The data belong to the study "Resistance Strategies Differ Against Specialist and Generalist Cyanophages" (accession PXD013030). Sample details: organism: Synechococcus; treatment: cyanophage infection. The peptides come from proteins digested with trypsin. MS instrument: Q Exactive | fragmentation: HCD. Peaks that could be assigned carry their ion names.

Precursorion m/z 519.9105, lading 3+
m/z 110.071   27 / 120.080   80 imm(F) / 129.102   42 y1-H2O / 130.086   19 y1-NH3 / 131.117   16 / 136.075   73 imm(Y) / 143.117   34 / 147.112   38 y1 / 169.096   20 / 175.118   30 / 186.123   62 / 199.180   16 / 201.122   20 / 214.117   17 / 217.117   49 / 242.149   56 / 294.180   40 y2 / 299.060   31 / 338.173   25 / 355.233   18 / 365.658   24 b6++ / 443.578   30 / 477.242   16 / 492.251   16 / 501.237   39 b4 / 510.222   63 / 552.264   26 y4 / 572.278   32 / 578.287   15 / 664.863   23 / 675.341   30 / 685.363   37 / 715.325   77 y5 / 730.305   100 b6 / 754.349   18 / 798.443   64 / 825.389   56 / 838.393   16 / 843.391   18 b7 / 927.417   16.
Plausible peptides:
  (+57.02)-TREGNDLYEEFK, probability 55%
  TRE(+57.02)GNDLYEEFK, probability 10%
  something else, probability 35%
Localization is not certain.
Observed mass: 1556.710 Da